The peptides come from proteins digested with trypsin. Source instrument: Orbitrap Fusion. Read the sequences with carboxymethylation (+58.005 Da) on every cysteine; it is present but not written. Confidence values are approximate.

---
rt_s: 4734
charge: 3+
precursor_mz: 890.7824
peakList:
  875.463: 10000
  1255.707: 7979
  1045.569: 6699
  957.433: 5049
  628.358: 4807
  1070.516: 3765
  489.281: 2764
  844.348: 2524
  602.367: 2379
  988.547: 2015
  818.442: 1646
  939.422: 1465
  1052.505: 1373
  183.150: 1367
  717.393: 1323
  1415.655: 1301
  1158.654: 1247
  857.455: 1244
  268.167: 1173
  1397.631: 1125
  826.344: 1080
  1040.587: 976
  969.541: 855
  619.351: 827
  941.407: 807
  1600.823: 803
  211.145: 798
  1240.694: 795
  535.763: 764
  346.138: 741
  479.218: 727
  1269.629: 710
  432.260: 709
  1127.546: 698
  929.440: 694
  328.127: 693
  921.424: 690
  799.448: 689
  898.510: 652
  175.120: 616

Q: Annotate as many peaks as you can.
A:
ion	m/z
y1 +R	175.120
y4 +GSI	432.260
y5 +G	489.281
y6 +I	602.367
y7 +D	717.393
y8 +T	818.442
y9 +G	875.463
y10 +L	988.547
y11 +G	1045.569
y12 +L	1158.654
y13 +P	1255.707
y13^2	628.358
b11	844.348
b12 +L	957.433
b13 +I	1070.516
b14 +G	1127.546
b18	1415.655
y13-H2O^2	619.351
b11-H2O	826.344
b12-H2O	939.422
b13-H2O	1052.505
b18-H2O	1397.631
a12	929.440
PL-CO internal	183.150
PL internal	211.145
PLG internal	268.167

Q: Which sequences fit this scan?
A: SPGGSSGGEGALIGSGGSPLGLGTDIGGSIR
P(correct): 99%

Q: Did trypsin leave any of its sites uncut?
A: Missed sites: 0.